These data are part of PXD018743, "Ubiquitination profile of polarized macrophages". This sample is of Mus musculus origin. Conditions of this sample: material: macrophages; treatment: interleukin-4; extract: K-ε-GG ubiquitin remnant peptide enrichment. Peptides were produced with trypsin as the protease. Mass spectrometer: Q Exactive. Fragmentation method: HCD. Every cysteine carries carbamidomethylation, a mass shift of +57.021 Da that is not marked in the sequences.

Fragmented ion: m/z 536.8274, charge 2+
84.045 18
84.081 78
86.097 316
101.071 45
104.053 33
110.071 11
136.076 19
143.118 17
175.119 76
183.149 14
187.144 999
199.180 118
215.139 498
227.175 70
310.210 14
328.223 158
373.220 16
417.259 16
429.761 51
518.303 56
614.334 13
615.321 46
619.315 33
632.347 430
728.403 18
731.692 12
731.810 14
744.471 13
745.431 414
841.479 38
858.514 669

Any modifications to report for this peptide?
Yes, it bears a diglycine remnant of ubiquitin on K7.

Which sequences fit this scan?
TILLNTK(+114.04)R, 99%

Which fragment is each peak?
y1 = 175.119, y2 = 417.259, y3 = 518.303, y4 = 632.347, y5 = 745.431, y5++ = 373.220, y6 = 858.514, y6++ = 429.761, b2 = 215.139, b3 = 328.223, y4-H2O = 614.334, y4-NH3 = 615.321, y5-NH3 = 728.403, b3-H2O = 310.210, a2 = 187.144, int(IL-CO) = 199.180, int(IL) = 227.175, immonium L/I = 86.097

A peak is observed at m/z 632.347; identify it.
You are looking at y4 at m/z 632.347, which corresponds to the last 4 residues (NTKR), charge 1+.

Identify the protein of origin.
Ras GTPase-activating-like protein IQGAP1 (Iqgap1, Q9JKF1), residues 1383 to 1390.

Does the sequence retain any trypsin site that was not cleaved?
No site was missed.

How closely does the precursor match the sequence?
The calculated m/z is 536.8273, so the error is +0.2 ppm.